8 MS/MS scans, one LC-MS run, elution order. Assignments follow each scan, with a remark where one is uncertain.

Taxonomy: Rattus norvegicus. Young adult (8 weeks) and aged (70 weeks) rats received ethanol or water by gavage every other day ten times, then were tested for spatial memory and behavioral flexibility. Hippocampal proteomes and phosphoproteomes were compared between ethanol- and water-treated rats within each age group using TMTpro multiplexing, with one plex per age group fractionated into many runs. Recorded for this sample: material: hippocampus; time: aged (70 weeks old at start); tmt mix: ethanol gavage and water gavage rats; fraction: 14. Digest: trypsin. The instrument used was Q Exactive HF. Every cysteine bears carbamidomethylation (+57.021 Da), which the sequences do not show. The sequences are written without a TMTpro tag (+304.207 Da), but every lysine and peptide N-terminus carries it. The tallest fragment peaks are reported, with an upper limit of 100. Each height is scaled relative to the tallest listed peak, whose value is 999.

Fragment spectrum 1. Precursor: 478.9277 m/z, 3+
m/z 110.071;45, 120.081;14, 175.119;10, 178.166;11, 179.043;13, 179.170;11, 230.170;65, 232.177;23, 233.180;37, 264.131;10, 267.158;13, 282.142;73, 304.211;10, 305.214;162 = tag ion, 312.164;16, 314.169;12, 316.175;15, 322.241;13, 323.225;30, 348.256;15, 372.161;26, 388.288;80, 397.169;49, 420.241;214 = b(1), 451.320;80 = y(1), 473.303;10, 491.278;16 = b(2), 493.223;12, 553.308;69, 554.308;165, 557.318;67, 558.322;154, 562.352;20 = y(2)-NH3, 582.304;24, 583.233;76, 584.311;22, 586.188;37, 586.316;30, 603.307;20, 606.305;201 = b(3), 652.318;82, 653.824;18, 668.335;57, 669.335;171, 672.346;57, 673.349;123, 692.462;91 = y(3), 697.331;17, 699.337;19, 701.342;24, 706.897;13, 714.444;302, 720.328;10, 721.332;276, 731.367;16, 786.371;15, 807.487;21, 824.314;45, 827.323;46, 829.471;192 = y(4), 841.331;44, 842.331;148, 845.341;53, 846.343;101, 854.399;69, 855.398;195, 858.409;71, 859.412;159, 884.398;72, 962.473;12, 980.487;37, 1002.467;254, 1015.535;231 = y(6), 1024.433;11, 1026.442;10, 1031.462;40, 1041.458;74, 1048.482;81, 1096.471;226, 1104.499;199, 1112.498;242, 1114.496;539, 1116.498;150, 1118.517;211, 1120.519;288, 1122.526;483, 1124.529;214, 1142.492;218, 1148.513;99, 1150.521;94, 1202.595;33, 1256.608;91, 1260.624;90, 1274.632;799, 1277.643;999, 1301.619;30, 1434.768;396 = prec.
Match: DADDLQK + a sodium ion in place of a proton (+21.982 Da) (site open) [40%]; alternatively another sequence or form [60%]
Neutral mass: 1433.761 Da

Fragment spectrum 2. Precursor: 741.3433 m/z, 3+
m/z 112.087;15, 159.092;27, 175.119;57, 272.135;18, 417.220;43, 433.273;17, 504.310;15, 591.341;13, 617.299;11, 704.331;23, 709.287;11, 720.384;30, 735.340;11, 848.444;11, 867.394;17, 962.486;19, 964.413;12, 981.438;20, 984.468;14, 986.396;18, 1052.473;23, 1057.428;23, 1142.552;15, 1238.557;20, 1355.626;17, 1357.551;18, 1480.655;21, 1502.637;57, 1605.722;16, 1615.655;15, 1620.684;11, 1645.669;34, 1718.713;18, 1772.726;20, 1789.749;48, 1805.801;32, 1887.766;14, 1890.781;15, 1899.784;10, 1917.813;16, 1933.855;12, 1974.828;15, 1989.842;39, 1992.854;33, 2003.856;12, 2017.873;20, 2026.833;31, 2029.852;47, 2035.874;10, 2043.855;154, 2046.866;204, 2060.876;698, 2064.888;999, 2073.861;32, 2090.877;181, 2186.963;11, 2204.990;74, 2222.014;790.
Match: unassigned
Neutral mass: 2221.008 Da

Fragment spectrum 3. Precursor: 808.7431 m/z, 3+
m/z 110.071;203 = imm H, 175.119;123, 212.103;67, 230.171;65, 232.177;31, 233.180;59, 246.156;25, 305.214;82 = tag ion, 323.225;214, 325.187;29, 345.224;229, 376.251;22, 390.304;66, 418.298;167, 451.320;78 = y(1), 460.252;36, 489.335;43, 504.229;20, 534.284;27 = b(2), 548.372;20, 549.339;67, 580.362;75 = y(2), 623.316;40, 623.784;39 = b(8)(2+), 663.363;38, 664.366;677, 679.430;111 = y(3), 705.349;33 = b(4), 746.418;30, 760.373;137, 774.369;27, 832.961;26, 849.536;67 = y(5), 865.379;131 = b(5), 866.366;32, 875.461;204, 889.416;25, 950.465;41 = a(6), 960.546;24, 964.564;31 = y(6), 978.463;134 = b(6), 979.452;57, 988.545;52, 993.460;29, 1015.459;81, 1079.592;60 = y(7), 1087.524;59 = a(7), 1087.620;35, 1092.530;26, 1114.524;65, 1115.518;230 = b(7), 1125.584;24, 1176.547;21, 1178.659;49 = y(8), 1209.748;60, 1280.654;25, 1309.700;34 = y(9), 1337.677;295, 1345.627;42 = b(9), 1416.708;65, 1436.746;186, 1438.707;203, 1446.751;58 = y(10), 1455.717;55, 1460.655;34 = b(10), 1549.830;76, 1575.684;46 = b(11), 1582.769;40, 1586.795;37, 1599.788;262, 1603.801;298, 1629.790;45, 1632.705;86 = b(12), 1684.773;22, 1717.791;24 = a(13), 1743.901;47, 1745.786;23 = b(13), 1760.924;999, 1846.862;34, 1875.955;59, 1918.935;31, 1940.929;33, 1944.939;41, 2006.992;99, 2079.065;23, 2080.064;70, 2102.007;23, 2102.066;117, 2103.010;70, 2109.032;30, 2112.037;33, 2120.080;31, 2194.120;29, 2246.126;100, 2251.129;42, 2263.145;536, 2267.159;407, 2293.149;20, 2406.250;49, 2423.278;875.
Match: NDGNCIHMVDN[+0.9840]GIVEK [99%]
Error: +0.2 ppm
Matched intensity: 18%
Neutral mass: 2423.207 Da
Stretches of unproven order: N1-D2, G3-N4

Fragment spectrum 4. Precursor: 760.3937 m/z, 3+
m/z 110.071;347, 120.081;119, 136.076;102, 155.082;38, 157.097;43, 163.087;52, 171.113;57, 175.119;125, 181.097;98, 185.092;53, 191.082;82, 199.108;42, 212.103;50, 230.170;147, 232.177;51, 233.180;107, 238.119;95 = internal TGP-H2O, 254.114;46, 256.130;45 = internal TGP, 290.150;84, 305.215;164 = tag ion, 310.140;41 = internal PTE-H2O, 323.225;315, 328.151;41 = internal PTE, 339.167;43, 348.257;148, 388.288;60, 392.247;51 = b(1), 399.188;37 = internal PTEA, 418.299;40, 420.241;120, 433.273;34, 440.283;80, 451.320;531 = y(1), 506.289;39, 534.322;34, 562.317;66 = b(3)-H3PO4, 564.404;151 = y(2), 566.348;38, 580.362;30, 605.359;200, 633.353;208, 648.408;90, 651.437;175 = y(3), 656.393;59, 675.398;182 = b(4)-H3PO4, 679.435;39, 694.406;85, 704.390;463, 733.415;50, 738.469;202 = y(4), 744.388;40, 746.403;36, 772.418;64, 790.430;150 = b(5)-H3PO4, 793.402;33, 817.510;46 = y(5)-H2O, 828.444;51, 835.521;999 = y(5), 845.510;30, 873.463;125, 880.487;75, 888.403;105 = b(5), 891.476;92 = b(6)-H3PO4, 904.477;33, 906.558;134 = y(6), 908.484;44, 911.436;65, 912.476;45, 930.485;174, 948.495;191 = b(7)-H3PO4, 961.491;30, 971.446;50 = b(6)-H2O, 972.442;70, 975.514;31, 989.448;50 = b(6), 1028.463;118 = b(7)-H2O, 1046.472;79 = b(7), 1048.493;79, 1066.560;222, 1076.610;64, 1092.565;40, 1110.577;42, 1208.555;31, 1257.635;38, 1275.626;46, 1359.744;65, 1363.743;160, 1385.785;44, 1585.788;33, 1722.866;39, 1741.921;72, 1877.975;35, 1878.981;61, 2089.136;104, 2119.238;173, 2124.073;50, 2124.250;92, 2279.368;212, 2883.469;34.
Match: STS[+79.9663]IDTGPTEAPSSLK [80%]; alternatively ST[+79.9663]SIDTGPTEAPSSLK [15%]
These differ only in where the modification sits.
Neutral mass: 2278.159 Da

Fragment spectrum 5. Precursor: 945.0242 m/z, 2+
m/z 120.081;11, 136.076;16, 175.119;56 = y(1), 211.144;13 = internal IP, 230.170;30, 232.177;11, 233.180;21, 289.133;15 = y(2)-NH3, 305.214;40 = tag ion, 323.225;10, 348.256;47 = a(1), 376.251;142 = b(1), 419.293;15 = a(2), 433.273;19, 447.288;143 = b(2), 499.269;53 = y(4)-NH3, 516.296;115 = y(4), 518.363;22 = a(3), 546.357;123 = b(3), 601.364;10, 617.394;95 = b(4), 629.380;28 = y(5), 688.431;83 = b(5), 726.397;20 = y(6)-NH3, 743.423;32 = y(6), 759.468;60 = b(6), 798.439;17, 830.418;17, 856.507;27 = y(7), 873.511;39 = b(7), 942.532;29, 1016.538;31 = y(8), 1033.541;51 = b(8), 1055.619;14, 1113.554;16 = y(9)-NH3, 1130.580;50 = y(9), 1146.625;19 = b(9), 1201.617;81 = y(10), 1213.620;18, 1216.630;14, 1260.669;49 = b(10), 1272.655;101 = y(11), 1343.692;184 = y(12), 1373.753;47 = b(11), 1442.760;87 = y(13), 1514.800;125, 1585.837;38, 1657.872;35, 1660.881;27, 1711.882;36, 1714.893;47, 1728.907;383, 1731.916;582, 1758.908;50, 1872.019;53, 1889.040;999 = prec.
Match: AAVAAANCINIPLMR [99%]
Error: -0.5 ppm
Matched intensity: 64%
Neutral mass: 1888.034 Da
Stretches of unproven order: P12-M14

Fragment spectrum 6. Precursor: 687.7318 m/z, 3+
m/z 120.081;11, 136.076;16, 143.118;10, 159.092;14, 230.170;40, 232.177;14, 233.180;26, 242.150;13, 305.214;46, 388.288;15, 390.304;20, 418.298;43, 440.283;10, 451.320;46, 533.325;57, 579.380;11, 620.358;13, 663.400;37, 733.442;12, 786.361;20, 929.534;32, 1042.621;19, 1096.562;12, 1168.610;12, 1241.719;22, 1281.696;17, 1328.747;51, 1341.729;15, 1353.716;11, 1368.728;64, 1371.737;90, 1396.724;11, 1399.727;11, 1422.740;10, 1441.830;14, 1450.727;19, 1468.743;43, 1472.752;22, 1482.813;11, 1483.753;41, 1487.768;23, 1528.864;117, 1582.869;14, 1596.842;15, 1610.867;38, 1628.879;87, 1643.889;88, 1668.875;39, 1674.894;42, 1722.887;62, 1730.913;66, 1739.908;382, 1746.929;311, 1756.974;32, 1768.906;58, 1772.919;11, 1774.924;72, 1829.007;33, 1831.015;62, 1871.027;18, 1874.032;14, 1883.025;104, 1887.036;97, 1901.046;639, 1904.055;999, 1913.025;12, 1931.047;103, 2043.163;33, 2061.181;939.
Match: not identified
Neutral mass: 2060.174 Da

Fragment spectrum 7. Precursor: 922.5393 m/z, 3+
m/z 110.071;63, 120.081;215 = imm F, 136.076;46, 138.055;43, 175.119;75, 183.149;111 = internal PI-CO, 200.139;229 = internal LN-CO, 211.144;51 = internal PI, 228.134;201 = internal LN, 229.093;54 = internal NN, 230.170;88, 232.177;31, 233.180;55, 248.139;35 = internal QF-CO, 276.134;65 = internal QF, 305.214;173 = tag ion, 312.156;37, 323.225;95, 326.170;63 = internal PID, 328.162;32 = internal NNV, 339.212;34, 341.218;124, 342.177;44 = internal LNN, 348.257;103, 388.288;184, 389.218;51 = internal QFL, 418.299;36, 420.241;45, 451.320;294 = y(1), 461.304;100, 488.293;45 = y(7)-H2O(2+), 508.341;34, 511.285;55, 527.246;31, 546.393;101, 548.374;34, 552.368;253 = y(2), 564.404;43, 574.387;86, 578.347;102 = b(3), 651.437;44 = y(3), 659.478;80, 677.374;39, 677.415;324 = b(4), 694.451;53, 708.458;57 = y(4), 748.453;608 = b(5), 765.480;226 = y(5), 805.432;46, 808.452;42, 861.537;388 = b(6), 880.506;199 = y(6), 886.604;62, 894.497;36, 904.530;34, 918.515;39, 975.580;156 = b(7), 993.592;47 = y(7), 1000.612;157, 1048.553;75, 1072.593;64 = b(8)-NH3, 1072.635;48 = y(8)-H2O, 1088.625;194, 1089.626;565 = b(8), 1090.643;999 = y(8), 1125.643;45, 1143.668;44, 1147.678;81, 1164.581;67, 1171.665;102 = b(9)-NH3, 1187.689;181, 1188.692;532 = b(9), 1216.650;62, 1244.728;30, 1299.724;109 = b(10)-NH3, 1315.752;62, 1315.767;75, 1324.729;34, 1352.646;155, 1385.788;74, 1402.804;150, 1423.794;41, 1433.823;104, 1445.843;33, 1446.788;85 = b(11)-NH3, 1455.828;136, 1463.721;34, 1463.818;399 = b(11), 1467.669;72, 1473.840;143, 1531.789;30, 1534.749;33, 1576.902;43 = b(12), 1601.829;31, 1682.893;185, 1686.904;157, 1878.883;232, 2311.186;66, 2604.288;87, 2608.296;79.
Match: TTAVALNNVQFLVPIDGGVTK [99%]
Error: -0.8 ppm
Matched intensity: 59%
Neutral mass: 2764.596 Da
Stretches of unproven order: T1-A3, Q10-F11

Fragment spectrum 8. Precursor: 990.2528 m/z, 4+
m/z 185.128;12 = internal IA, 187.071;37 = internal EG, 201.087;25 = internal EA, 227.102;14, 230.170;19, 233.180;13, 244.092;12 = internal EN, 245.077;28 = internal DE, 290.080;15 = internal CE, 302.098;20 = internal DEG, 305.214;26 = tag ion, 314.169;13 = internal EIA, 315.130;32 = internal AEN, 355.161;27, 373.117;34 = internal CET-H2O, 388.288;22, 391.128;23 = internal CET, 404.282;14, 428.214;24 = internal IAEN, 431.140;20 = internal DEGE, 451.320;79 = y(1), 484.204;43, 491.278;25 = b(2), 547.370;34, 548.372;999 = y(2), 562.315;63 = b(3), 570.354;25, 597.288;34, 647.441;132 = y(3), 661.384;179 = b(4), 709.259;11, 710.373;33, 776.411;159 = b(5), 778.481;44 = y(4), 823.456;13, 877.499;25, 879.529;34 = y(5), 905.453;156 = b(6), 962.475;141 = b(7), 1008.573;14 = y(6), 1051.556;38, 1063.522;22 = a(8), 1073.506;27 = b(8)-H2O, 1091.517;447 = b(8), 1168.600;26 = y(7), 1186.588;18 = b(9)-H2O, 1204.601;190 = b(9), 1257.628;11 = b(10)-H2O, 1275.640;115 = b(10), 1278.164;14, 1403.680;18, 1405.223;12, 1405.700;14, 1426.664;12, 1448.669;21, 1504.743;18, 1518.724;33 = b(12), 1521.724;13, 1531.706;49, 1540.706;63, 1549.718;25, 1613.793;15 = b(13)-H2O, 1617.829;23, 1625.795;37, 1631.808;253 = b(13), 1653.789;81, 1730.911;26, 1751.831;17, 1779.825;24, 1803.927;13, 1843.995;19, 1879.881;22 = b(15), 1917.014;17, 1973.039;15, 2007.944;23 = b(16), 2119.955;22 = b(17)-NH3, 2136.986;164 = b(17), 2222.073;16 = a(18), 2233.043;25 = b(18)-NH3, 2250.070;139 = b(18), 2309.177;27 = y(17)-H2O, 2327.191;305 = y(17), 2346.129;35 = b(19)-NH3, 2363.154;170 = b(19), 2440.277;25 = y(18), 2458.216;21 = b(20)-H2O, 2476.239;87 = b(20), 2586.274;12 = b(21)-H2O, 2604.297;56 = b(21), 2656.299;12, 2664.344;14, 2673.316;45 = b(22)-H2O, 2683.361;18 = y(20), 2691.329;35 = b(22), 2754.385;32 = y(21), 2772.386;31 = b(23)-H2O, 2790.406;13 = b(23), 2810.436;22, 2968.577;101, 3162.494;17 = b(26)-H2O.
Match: GEAVDEGEIAENLPEQEILIQSVCETMVPK with a sodium ion in place of a proton (+21.982 Da); the site is not settled [90%]
Neutral mass: 3956.982 Da